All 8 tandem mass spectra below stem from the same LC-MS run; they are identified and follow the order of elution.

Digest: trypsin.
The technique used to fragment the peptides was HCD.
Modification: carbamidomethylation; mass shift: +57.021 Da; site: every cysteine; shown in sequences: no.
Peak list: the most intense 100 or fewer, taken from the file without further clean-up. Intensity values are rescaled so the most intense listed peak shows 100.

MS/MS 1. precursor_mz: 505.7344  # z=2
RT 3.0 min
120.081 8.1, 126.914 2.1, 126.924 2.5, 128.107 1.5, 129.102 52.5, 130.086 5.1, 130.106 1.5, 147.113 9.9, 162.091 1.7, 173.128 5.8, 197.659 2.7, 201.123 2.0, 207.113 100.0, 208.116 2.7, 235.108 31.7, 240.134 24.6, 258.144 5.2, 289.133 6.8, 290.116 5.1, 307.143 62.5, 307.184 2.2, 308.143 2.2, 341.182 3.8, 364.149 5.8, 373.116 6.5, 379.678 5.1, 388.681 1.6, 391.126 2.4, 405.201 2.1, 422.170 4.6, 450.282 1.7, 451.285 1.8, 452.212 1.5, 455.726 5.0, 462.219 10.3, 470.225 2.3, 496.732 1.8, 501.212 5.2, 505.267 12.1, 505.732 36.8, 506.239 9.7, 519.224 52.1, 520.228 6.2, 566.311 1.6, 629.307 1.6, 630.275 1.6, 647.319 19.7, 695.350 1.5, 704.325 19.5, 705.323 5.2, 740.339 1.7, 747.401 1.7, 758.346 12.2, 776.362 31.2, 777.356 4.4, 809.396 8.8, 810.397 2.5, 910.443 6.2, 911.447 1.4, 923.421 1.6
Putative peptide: SFEKPDCK
How sure: 0.99
Runners-up: none found
PTMs: only the fixed ones
Intensity explained: 86%
Observed mass: 1009.454 Da
Residues whose order the peaks leave open: none
Assigned peaks: 120.081 is Imm-F, 129.102 is y1-H2O+, 130.086 is y1-NH3+, 130.106 is y1-H2O+ M+1, 147.113 is y1+, 207.113 is a2+, 208.116 is a2+ M+1, 235.108 is b2+, 240.134 is internal EK-H2O, 258.144 is internal EK, 289.133 is y2-H2O+, 290.116 is y2-NH3+, 307.143 is y2+, 308.143 is y2+ M+1, 341.182 is internal KPD, 364.149 is b3+, 373.116 is internal PDC, 379.678 is y6-H2O++, 388.681 is y6++, 422.170 is y3+, 462.219 is y7++, 470.225 is internal EKPD, 496.732 is precursor-H2O++, 501.212 is y4-H2O+, 505.732 is precursor++, 519.224 is y4+, 520.228 is y4+ M+1, 629.307 is y5-H2O+, 647.319 is y5+, 704.325 is b6+, 705.323 is b6+ M+1, 758.346 is y6-H2O+, 776.362 is y6+, 923.421 is y7+

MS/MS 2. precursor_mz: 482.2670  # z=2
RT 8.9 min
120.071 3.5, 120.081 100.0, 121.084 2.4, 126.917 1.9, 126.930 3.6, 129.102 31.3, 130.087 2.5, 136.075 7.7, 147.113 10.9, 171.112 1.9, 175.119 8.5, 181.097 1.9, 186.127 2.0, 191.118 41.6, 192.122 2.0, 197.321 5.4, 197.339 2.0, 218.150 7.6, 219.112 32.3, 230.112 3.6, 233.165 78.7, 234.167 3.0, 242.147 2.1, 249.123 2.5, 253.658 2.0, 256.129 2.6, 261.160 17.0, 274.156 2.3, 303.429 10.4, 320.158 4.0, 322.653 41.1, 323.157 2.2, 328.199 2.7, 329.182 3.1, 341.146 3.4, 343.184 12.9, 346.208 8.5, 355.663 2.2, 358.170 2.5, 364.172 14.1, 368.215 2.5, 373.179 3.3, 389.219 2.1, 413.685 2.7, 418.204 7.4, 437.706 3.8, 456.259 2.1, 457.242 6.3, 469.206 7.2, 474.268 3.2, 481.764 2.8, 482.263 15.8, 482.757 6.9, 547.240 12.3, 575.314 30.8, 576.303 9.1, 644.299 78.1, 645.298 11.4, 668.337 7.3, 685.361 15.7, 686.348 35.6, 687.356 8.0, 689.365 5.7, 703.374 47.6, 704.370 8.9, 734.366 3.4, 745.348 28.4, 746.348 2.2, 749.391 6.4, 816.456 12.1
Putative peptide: FLQTQQAK
How sure: 0.99
Runners-up: none found
PTMs: none
Intensity explained: 51%
Observed mass: 962.519 Da
Residues whose order the peaks leave open: none
Assigned peaks: 120.081 is Imm-F, 121.084 is Imm-F M+1, 129.102 is y1-H2O+, 130.087 is y1-NH3+, 147.113 is y1+, 218.150 is y2+, 230.112 is internal QT, 233.165 is a2+, 234.167 is a2+ M+1, 261.160 is b2+, 328.199 is y3-H2O+, 329.182 is y3-NH3+, 343.184 is y6-H2O++, 346.208 is y3+, 358.170 is internal QTQ, 389.219 is b3+, 456.259 is y4-H2O+, 457.242 is y4-NH3+, 474.268 is y4+, 575.314 is y5+, 685.361 is y6-H2O+, 686.348 is y6-NH3+, 687.356 is y6-NH3+ M+1, 703.374 is y6+, 816.456 is y7+

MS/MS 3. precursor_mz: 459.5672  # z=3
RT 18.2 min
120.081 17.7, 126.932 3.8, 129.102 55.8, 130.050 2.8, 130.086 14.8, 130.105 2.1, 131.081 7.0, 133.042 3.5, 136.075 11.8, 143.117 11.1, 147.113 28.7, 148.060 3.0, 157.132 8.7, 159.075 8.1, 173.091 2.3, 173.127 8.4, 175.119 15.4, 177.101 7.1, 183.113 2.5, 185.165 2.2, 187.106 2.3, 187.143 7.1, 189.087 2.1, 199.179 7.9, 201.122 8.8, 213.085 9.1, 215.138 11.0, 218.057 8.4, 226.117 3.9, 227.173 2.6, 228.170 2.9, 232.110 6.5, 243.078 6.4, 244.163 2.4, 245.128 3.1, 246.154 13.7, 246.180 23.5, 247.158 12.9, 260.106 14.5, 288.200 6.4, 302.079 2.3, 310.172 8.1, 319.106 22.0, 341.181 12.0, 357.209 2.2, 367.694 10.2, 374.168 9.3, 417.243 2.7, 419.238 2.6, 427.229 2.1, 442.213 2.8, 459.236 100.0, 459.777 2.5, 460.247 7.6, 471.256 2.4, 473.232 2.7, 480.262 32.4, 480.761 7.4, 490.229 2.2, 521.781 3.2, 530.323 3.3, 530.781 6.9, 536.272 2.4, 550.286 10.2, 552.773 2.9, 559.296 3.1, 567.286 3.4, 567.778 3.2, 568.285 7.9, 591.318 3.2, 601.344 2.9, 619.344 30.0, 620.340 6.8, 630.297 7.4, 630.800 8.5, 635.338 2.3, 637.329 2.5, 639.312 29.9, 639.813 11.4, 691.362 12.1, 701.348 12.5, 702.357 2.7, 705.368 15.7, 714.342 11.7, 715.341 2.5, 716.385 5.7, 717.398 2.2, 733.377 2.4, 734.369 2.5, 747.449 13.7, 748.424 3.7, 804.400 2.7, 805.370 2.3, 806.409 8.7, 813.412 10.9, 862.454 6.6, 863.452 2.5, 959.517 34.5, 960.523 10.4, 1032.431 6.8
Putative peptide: VCGTPDKPFEVK
How sure: 0.99
Runners-up: none found
PTMs: only the fixed ones
Intensity explained: 47%
Observed mass: 1375.680 Da
Residues whose order the peaks leave open: D6-K7, P8-E10
Assigned peaks: 120.081 is Imm-F, 129.102 is y1-H2O+, 130.086 is y1-NH3+, 130.105 is y1-H2O+ M+1, 133.042 is Imm-C(cam), 147.113 is y1+, 228.170 is y2-H2O+, 232.110 is a2+, 246.180 is y2+, 260.106 is b2+, 310.172 is y5++, 319.106 is internal CGT, 341.181 is internal PDK, 357.209 is y3-H2O+, 374.168 is internal PFE, 471.256 is y8-H2O++, 480.262 is y8++, 480.761 is y8++ M+1, 521.781 is y9-H2O++, 530.781 is y9++, 550.286 is y10-H2O++, 559.296 is y10++, 619.344 is y5+, 630.800 is y11-NH3++, 639.312 is y11++, 639.813 is y11++ M+1, 714.342 is internal PDKPFE, 715.341 is internal PDKPFE M+1, 862.454 is y7+, 863.452 is y7+ M+1, 959.517 is y8+, 960.523 is y8+ M+1

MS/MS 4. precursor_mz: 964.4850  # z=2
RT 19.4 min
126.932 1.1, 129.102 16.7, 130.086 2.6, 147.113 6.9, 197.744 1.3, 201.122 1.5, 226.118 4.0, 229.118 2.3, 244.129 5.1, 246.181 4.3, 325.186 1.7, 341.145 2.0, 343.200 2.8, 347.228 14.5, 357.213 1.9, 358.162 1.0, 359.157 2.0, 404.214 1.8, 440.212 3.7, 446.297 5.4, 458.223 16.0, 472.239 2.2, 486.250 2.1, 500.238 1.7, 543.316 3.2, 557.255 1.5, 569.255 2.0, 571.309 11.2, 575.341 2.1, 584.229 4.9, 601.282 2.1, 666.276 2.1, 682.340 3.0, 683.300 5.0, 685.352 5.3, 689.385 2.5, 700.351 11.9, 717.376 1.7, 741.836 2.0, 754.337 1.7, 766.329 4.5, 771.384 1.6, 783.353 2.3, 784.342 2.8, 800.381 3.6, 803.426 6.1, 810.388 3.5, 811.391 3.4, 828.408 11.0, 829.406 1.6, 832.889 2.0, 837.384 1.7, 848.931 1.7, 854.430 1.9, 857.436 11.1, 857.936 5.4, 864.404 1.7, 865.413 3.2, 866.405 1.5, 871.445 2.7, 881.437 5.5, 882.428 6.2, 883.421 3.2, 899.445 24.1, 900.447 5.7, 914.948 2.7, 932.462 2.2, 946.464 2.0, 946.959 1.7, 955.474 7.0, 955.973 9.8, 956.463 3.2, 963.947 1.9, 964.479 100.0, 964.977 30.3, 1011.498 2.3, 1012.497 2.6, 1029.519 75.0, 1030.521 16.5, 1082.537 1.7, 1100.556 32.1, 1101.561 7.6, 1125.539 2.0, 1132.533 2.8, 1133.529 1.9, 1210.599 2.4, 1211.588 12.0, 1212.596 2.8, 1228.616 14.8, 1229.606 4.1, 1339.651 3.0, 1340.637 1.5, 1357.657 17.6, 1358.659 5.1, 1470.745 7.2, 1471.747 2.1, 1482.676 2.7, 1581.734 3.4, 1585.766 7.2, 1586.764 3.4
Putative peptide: VDKDLEQAPENNEVTVK
How sure: 0.99
Runners-up: none found
PTMs: none
Intensity explained: 87%
Observed mass: 1926.955 Da
Residues whose order the peaks leave open: none
Assigned peaks: 129.102 is y1-H2O+, 130.086 is y1-NH3+, 147.113 is y1+, 201.122 is internal VT, 229.118 is internal DL, 244.129 is internal DK, 246.181 is y2+, 325.186 is b3-H2O+, 341.145 is internal PEN, 343.200 is b3+, 347.228 is y3+, 357.213 is internal KDL, 358.162 is internal DLE, 359.157 is internal DKD, 440.212 is b4-H2O+, 446.297 is y4+, 458.223 is b4+, 472.239 is internal DKDL, 543.316 is a5+, 571.309 is b5+, 575.341 is y5+, 584.229 is internal PENNE, 682.340 is b6-H2O+, 683.300 is internal PENNEV, 689.385 is y6+, 700.351 is b6+, 741.836 is b13++, 803.426 is y7+, 828.408 is b7+, 829.406 is b7+ M+1, 832.889 is b15-H2O++, 857.436 is y15++, 857.936 is y15++ M+1, 871.445 is a8+, 881.437 is b8-H2O+, 882.428 is b8-NH3+, 899.445 is b8+, 900.447 is b8+ M+1, 914.948 is y16++, 932.462 is y8+, 955.474 is precursor-H2O++, 955.973 is precursor-NH3++, 964.479 is precursor++, 964.977 is precursor++ M+1, 1012.497 is y9-NH3+, 1029.519 is y9+, 1030.521 is y9+ M+1, 1082.537 is y10-H2O+, 1100.556 is y10+, 1101.561 is y10+ M+1, 1125.539 is b10+, 1210.599 is y11-H2O+, 1211.588 is y11-NH3+, 1212.596 is y11-NH3+ M+1, 1228.616 is y11+, 1339.651 is y12-H2O+, 1340.637 is y12-NH3+, 1357.657 is y12+, 1358.659 is y12+ M+1, 1470.745 is y13+, 1471.747 is y13+ M+1, 1482.676 is b13+, 1581.734 is b14+, 1585.766 is y14+, 1586.764 is y14+ M+1

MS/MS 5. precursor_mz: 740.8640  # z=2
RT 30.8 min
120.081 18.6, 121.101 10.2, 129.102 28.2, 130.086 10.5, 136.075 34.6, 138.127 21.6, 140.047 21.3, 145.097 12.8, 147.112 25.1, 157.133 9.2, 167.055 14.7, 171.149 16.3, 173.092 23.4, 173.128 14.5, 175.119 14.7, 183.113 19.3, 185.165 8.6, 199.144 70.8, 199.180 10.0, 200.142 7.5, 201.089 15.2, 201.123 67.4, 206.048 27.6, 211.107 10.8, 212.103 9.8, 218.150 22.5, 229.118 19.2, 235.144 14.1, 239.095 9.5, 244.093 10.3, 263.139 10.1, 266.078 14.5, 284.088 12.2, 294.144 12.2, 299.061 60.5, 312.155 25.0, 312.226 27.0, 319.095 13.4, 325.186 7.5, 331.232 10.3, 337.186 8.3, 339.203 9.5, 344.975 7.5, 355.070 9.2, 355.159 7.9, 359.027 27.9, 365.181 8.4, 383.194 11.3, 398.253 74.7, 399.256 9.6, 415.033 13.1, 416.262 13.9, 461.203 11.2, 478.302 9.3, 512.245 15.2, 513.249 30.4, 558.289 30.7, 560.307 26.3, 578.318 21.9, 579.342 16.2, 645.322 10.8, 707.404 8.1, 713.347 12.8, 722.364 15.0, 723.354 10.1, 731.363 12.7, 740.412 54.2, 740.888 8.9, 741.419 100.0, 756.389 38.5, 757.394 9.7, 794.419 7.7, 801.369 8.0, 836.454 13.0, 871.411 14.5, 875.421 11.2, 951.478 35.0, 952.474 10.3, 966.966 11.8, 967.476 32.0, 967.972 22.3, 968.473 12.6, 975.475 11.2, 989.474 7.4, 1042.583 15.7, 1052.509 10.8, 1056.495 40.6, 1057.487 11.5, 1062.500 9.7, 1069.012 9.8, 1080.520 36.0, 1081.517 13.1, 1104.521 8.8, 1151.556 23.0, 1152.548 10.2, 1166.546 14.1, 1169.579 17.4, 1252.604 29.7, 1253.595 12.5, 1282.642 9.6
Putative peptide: EVTAEDEQTFLAK
How sure: 0.99
Runners-up: none found
PTMs: none
Intensity explained: 24%
Observed mass: 1479.713 Da
Residues whose order the peaks leave open: E1-V2
Assigned peaks: 120.081 is Imm-F, 129.102 is y1-H2O+, 130.086 is y1-NH3+, 147.112 is y1+, 201.123 is a2+, 211.107 is b2-H2O+, 218.150 is y2+, 229.118 is b2+, 312.155 is b3-H2O+, 331.232 is y3+, 383.194 is b4-H2O+, 478.302 is y4+, 579.342 is y5+, 707.404 is y6+, 836.454 is y7+, 951.478 is y8+, 952.474 is y8+ M+1, 1062.500 is y9-H2O+, 1080.520 is y9+, 1081.517 is y9+ M+1, 1151.556 is y10+, 1252.604 is y11+

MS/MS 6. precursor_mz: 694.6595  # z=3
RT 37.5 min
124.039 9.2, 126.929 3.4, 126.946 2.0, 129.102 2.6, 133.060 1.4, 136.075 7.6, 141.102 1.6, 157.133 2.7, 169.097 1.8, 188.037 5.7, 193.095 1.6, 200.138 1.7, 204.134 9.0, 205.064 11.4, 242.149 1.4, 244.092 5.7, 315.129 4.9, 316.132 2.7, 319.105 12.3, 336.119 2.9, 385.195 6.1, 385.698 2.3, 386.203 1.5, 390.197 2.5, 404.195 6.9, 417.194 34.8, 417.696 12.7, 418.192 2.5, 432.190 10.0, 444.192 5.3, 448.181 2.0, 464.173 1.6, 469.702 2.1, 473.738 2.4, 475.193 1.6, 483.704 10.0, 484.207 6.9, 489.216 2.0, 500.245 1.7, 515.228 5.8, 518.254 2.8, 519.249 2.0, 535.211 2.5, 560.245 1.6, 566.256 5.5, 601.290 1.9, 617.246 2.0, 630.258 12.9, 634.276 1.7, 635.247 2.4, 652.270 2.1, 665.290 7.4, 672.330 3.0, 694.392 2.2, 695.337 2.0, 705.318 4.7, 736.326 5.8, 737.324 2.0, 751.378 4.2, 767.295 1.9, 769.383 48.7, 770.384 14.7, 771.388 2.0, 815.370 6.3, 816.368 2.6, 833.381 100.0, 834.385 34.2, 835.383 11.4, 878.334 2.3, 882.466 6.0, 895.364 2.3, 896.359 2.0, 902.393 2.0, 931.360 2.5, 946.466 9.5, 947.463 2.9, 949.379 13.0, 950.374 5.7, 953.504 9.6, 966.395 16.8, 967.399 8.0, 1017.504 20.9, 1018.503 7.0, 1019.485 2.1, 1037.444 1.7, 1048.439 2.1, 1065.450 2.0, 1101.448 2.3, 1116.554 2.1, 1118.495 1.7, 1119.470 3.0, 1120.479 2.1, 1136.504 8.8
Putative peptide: GM(ox)NLGYDQAVALPAM(ox)QADGK
How sure: 0.99
Runners-up: none found
PTMs: oxidation on M2 and oxidation on M15
Intensity explained: 84%
Observed mass: 2080.957 Da
Residues whose order the peaks leave open: G1-M2, A17-D18, G19-K20
Assigned peaks: 129.102 is y1-H2O+, 136.075 is Imm-Y, 141.102 is internal PA-CO, 169.097 is internal PA, 204.134 is y2+, 205.064 is b2+, 242.149 is internal AVA, 244.092 is internal DQ, 315.129 is internal DQA, 316.132 is internal PAM(ox), 319.105 is b3+, 336.119 is internal GYD, 385.195 is y8-CH4SO++, 385.698 is y8-CH4SO++ M+1, 386.203 is y8-CH4SO++ M+2, 390.197 is y4+, 404.195 is a4+, 417.194 is y8++, 417.696 is y8++ M+1, 432.190 is b4+, 444.192 is internal PAM(ox)Q, 464.173 is internal GYDQ, 473.738 is y9++, 489.216 is b5+, 500.245 is y5-H2O+, 515.228 is internal PAM(ox)QA, 518.254 is y5+, 601.290 is y6-CH4SO+, 634.276 is b6-H2O+, 635.247 is b6-NH3+, 652.270 is b6+, 665.290 is y6+, 672.330 is y7-CH4SO+, 736.326 is y7+, 737.324 is y7+ M+1, 767.295 is b7+, 769.383 is y8-CH4SO+, 770.384 is y8-CH4SO+ M+1, 771.388 is y8-CH4SO+ M+2, 815.370 is y8-H2O+, 816.368 is y8-H2O+ M+1, 833.381 is y8+, 834.385 is y8+ M+1, 835.383 is y8+ M+2, 878.334 is b8-NH3+, 882.466 is y9-CH4SO+, 895.364 is b8+, 902.393 is b9-CH4SO+, 946.466 is y9+, 947.463 is y9+ M+1, 949.379 is b9-NH3+, 950.374 is b9-NH3+ M+1, 953.504 is y10-CH4SO+, 966.395 is b9+, 967.399 is b9+ M+1, 1017.504 is y10+, 1018.503 is y10+ M+1, 1048.439 is b10-NH3+, 1065.450 is b10+, 1116.554 is y11+, 1118.495 is b11-H2O+, 1119.470 is b11-NH3+, 1120.479 is b11-NH3+ M+1, 1136.504 is b11+

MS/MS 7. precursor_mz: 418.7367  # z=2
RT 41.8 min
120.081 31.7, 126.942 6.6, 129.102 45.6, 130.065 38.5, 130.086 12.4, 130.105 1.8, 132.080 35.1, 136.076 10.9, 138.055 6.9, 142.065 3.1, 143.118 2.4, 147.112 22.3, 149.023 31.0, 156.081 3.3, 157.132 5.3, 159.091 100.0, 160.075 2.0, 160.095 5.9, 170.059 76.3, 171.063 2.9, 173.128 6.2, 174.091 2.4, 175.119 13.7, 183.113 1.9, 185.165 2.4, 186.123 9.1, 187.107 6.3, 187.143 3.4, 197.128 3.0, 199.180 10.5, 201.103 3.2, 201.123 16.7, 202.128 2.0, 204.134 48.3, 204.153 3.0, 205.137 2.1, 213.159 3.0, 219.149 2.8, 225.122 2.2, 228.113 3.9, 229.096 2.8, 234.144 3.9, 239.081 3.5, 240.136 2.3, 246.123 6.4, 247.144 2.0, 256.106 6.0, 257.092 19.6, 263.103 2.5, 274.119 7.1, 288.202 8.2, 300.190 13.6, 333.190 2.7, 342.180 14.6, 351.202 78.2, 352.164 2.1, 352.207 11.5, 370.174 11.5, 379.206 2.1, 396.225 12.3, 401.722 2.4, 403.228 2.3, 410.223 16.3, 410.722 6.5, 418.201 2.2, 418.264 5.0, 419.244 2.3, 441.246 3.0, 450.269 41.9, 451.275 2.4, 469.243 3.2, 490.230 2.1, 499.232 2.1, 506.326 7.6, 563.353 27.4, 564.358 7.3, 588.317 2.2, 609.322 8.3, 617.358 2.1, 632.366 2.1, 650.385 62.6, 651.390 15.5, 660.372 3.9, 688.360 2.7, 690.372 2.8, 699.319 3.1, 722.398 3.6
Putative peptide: WSIVFGK
How sure: 0.99
Runners-up: none found
PTMs: none
Intensity explained: 60%
Observed mass: 835.459 Da
Residues whose order the peaks leave open: none
Assigned peaks: 120.081 is Imm-F, 129.102 is y1-H2O+, 130.086 is y1-NH3+, 130.105 is y1-H2O+ M+1, 147.112 is y1+, 159.091 is Imm-W, 160.095 is Imm-W M+1, 173.128 is internal SI-CO, 183.113 is internal SI-H2O, 185.165 is internal IV-CO, 186.123 is y2-H2O+, 187.107 is y2-NH3+, 201.123 is internal SI, 202.128 is internal SI M+1, 204.134 is y2+, 205.137 is y2+ M+1, 213.159 is internal IV, 219.149 is internal VF-CO, 246.123 is a2+, 247.144 is internal VF, 256.106 is b2-H2O+, 274.119 is b2+, 300.190 is internal SIV, 333.190 is y3-H2O+, 351.202 is y3+, 352.207 is y3+ M+1, 410.223 is precursor-NH3++, 410.722 is precursor-NH3++ M+1, 450.269 is y4+, 451.275 is y4+ M+1, 563.353 is y5+, 564.358 is y5+ M+1, 650.385 is y6+, 651.390 is y6+ M+1

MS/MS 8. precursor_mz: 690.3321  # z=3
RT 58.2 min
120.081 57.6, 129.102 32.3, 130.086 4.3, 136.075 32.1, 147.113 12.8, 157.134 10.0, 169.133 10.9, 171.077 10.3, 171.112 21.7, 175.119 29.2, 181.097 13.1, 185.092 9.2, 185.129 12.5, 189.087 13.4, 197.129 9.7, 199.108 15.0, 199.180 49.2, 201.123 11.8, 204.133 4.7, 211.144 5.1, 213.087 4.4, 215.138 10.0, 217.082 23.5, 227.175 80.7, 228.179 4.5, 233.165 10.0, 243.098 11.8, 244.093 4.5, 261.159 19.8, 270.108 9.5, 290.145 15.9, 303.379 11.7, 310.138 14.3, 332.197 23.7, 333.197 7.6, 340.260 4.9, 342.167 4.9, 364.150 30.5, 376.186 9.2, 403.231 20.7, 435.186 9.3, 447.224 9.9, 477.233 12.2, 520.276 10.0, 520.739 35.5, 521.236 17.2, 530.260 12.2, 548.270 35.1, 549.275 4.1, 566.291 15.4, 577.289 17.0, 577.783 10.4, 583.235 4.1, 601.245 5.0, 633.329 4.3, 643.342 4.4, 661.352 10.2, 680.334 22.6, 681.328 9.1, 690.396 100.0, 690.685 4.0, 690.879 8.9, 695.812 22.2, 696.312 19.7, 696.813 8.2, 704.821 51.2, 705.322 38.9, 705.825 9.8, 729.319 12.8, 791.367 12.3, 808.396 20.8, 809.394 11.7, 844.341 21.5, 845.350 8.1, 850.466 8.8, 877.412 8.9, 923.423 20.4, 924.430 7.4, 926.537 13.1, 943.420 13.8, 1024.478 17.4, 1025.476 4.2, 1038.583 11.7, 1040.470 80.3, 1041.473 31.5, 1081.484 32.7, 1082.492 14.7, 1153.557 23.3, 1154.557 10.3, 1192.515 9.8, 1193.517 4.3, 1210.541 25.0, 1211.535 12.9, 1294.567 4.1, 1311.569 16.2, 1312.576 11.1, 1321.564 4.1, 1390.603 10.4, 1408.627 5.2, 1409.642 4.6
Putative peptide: TDFLAIPTEGTDQNYIDR
How sure: 0.99
Runners-up: none found
PTMs: none
Intensity explained: 53%
Observed mass: 2067.974 Da
Residues whose order the peaks leave open: T1-D2
Assigned peaks: 120.081 is Imm-F, 136.075 is Imm-Y, 157.134 is internal LA-CO, 171.112 is internal PT-CO, 175.119 is y1+, 181.097 is internal PT-H2O, 185.129 is internal LA, 189.087 is a2+, 199.108 is internal PT, 211.144 is internal IP, 217.082 is b2+, 233.165 is internal FL-CO, 244.093 is internal DQ, 261.159 is internal FL, 290.145 is y2+, 332.197 is internal FLA, 364.150 is b3+, 376.186 is internal DFL, 403.231 is y3+, 447.224 is internal DFLA, 477.233 is b4+, 520.276 is a5+, 530.260 is b5-H2O+, 548.270 is b5+, 549.275 is b5+ M+1, 566.291 is y4+, 601.245 is internal PTEGTD, 643.342 is b6-H2O+, 661.352 is b6+, 680.334 is y5+, 695.812 is y12-H2O++, 696.312 is y12-H2O++ M+1, 696.813 is y12-H2O++ M+2, 704.821 is y12++, 705.322 is y12++ M+1, 705.825 is y12++ M+2, 791.367 is y6-NH3+, 808.396 is y6+, 809.394 is y6+ M+1, 923.423 is y7+, 924.430 is y7+ M+1, 1024.478 is y8+, 1025.476 is y8+ M+1, 1081.484 is y9+, 1082.492 is y9+ M+1, 1192.515 is y10-H2O+, 1193.517 is y10-H2O+ M+1, 1210.541 is y10+, 1211.535 is y10+ M+1, 1294.567 is y11-NH3+, 1311.569 is y11+, 1312.576 is y11+ M+1, 1390.603 is y12-H2O+, 1408.627 is y12+, 1409.642 is y12+ M+1